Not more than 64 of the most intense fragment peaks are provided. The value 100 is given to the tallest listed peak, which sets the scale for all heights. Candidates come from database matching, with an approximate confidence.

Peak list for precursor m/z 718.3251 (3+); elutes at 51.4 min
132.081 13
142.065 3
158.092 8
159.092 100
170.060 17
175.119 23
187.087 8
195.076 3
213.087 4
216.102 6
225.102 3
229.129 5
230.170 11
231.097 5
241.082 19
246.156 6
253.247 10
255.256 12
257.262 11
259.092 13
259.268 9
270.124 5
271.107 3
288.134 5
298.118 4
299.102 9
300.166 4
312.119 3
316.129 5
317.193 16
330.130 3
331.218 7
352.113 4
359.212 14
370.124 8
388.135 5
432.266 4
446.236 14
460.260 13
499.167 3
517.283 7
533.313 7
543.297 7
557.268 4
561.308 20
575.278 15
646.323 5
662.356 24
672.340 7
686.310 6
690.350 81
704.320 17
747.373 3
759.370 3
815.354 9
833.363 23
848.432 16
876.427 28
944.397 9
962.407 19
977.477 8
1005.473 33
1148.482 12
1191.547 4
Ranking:
#1 [TMT6plex]-ETTEWEWEEEEEAAR	very strong, 99%
Mods: a TMT 6/10/11-plex tag on the N-terminus; Chemical formula: C90[13C]4H134N21[15N]O36; Monoisotopic mass: 2151.9436 Da; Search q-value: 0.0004; Protein: Cupin type-1 domain-containing protein (KIW84_024656, A0A9D5BCZ9); Species: Pisum sativum; Order not fixed by the main ion series: none
Interpreted peaks: y1-NH3 at 158.09, imm. W at 159.09, y1 at 175.12, TE-H2O internal at 213.09, y2-NH3 at 229.13, intact tag at 230.17, TE internal at 231.10, EE-H2O internal at 241.08, y2 at 246.16, EE internal at 259.09, EW-CO internal at 288.13, EW-H2O internal at 298.12, y3-NH3 at 300.17, EEA-H2O internal at 312.12, EW internal at 316.13, y3 at 317.19, EEA internal at 330.13, a1 at 331.22, b1 at 359.21, EEE-H2O internal at 370.12, EEE internal at 388.14, a2 at 432.27, y4 at 446.24, b2 at 460.26, a3 at 533.31, b3-H2O at 543.30, y5-H2O at 557.27, b3 at 561.31, y5 at 575.28, a4 at 662.36, b4-H2O at 672.34, y6-H2O at 686.31, b4 at 690.35, y6 at 704.32, y7-H2O at 815.35, y7 at 833.36, a5 at 848.43, b5 at 876.43, y8-H2O at 944.40, y8 at 962.41, a6 at 977.48, b6 at 1005.47, y9 at 1148.48, b7 at 1191.55

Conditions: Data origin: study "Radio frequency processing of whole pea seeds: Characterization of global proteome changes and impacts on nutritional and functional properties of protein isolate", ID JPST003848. Organism(s): Lathyrus oleraceus subsp. oleraceus. Recorded for this sample: material: seed protein isolate. The peptides result from digestion with trypsin. What were the spectra measured on? Q Exactive.